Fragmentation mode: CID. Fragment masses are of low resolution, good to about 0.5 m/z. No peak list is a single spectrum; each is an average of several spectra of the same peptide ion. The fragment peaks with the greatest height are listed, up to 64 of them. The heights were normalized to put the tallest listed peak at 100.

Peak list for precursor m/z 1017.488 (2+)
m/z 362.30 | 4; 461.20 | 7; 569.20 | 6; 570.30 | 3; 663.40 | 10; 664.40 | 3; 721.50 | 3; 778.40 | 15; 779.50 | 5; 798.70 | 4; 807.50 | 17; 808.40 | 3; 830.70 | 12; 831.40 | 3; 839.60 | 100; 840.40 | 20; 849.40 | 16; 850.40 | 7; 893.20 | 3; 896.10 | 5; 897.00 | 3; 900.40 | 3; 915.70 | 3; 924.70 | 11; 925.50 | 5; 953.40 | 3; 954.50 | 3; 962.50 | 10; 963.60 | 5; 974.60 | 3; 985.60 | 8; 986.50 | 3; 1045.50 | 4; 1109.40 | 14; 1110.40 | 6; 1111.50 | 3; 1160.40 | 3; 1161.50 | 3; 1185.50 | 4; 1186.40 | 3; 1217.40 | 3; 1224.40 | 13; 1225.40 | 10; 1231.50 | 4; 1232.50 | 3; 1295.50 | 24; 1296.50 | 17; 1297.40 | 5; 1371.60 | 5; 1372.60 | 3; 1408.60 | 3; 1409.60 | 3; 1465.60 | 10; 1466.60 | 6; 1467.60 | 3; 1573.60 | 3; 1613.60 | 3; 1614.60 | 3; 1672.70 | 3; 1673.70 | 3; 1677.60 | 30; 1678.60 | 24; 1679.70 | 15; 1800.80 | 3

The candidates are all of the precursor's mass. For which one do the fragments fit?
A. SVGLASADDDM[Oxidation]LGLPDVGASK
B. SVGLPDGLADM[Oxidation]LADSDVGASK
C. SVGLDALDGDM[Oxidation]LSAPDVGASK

Answer: B
Matched b and y ions by option: 9 for A, 22 for B and 10 for C.

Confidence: 0.99
Matched peaks:
  362.30 y4
  461.20 y5
  569.20 b6
  570.30 b6 isotope
  663.40 y7
  664.40 y7 isotope
  721.50 b8-18
  778.40 y8
  779.50 y8 isotope
  831.40 y9-18
  839.60 y17^2+
  849.40 y9
  850.40 y9 isotope
  896.10 y18^2+
  924.70 y19^2+
  962.50 y10
  963.60 y10 isotope
  1109.40 y11
  1110.40 y11 isotope
  1185.50 b12
  1186.40 b12 isotope
  1224.40 y12
  1225.40 y12 isotope
  1295.50 y13
  1296.50 y13 isotope
  1371.60 b14
  1372.60 b14 isotope
  1408.60 y14
  1409.60 y14 isotope
  1465.60 y15
  1466.60 y15 isotope
  1573.60 b16
  1672.70 b17
  1673.70 b17 isotope
  1677.60 y17
  1678.60 y17 isotope
  1800.80 b19